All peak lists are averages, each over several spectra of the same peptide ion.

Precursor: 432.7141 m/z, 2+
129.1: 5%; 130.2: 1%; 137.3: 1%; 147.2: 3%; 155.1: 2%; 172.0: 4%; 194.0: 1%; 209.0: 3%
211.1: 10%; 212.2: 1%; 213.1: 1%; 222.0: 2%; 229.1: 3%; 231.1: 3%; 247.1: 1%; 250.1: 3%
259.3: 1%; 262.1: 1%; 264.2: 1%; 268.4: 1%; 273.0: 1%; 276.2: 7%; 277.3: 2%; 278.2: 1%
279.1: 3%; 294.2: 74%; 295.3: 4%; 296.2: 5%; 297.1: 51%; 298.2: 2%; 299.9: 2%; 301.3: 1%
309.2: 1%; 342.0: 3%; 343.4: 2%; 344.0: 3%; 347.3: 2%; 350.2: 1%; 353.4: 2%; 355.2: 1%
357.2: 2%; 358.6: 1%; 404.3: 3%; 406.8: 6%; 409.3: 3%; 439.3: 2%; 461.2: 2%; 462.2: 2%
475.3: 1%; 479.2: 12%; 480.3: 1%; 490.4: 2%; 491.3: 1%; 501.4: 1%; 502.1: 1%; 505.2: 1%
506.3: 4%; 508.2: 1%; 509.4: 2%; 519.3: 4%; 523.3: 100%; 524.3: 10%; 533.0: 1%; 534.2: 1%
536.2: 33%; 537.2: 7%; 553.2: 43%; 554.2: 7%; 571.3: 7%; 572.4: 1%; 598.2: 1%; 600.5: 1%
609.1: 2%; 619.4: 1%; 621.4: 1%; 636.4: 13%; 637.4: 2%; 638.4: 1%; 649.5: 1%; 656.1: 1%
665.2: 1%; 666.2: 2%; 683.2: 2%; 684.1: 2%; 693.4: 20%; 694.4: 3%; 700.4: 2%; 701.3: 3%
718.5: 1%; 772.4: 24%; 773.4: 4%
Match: GNGINDFK (firm)
Modifications: none | Share of listed intensity explained: 56% | Bonds covered: 7 of 7 | Species: Schizosaccharomyces pombe
Peaks accounted for:
  129.1 y1-H2O
  147.2 y1
  211.1 b3-H2O
  229.1 b3
  276.2 y2-H2O
  294.2 y2
  347.3 y6++
  404.3 y7++
  409.3 y3
  506.3 y4-NH3
  523.3 y4
  524.3 y4 isotope
  553.2 b6-H2O
  571.3 b6
  572.4 b6 isotope
  636.4 y5
  637.4 y5 isotope
  693.4 y6
  694.4 y6 isotope
  700.4 b7-H2O
  701.3 b7-NH3

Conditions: The sample under study is from Schizosaccharomyces pombe. Fragmented using CID. Fragment masses are of low resolution, good to about 0.5 m/z.